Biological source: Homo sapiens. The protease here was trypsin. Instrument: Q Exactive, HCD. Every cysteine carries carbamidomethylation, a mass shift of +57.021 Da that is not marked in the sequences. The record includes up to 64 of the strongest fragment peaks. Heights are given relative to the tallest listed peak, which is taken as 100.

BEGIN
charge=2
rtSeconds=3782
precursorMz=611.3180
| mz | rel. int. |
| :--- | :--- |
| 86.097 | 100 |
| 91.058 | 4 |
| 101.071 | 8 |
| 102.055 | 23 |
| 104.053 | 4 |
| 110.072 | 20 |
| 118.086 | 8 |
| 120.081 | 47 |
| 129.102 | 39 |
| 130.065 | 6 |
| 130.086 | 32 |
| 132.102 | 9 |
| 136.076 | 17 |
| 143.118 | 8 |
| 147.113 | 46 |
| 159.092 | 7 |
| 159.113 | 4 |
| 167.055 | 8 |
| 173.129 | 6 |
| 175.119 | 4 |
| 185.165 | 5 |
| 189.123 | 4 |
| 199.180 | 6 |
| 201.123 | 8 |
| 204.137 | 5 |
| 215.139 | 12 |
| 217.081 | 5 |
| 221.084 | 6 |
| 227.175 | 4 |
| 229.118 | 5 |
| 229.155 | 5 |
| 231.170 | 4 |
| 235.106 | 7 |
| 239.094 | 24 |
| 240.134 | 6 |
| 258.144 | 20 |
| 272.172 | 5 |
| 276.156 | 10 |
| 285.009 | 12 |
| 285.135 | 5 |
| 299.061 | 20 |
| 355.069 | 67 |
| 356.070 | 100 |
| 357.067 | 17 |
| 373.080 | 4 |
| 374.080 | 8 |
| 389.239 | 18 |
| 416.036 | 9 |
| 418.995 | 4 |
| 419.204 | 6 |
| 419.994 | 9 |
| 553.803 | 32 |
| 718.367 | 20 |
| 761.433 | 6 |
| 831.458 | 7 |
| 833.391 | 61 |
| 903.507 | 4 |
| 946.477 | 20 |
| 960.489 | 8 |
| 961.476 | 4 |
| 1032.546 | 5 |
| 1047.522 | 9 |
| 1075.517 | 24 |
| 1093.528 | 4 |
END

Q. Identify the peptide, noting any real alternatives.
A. DFRLWDLEK (0.99)

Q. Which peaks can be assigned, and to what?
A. {"L/I immonium": 86.097, "E immonium": 102.055, "F immonium": 120.081, "y1-18": 129.102, "y1-17": 130.086, "y1": 147.113, "W immonium": 159.092, "int(DL-28)": 201.123, "int(DL)": 229.118, "a2": 235.106, "y2-18": 258.144, "y2": 276.156, "y3": 389.239, "b3": 419.204, "y8^2+": 553.803, "b5": 718.367, "b6": 833.391, "b7": 946.477, "a8": 1047.522, "b8": 1075.517}

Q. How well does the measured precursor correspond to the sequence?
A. The m/z calculates to 611.3168, so the error is +2.0 ppm.

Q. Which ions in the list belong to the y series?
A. y1, y2, y3 and y8.

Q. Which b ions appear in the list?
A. b3, b5, b6, b7 and b8.